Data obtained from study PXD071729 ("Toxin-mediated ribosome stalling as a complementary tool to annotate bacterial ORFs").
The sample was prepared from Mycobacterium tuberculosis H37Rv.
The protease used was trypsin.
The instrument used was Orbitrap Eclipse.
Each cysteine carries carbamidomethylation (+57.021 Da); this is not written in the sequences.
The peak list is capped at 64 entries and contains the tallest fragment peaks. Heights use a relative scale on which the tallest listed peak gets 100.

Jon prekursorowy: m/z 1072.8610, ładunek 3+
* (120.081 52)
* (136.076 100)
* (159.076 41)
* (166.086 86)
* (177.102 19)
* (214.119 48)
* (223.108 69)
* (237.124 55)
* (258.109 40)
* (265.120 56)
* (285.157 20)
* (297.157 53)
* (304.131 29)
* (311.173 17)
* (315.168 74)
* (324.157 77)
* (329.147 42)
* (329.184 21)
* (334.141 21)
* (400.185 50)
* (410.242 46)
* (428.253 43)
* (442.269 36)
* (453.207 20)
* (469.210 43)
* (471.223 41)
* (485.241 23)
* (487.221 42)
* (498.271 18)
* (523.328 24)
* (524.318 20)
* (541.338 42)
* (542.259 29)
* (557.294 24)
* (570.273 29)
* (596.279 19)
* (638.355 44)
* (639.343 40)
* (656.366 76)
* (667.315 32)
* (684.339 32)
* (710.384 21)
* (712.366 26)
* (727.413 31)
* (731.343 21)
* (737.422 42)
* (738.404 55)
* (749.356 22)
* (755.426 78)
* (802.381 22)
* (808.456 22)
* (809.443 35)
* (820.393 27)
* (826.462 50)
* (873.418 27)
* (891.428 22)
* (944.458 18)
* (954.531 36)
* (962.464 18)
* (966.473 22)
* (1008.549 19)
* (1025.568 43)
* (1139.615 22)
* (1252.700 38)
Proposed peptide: VNTLLDVAQANLGEAAGTYVAADAAAASTYTGF, high, 90%
PTMs: none
Chemical formula: C141H218N36O50
Explained intensity: 72%
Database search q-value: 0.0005
Precursor neutral mass: 3215.561 Da
Stretches of unproven order: V1-N2, G13-T29
Annotation:
m/z 166.086: y1
m/z 223.108: y2
m/z 324.157: y3
m/z 487.221: y4
m/z 214.119: b2
m/z 315.168: b3
m/z 428.253: b4
m/z 541.338: b5
m/z 656.366: b6
m/z 755.426: b7
m/z 826.462: b8
m/z 954.531: b9
m/z 1025.568: b10
m/z 1139.615: b11
m/z 1252.700: b12
m/z 469.210: y4-H2O
m/z 297.157: b3-H2O
m/z 410.242: b4-H2O
m/z 523.328: b5-H2O
m/z 524.318: b5-NH3
m/z 638.355: b6-H2O
m/z 639.343: b6-NH3
m/z 737.422: b7-H2O
m/z 738.404: b7-NH3
m/z 808.456: b8-H2O
m/z 809.443: b8-NH3
m/z 1008.549: b10-NH3
m/z 159.076: internal GT
m/z 237.124: internal TY-CO
m/z 258.109: internal GEA
m/z 265.120: internal TY
m/z 285.157: internal NLG
m/z 311.173: internal NTL-H2O
m/z 329.147: internal GEAA
m/z 329.184: internal NTL
m/z 442.269: internal NTLL
m/z 120.081: immonium F
m/z 136.076: immonium Y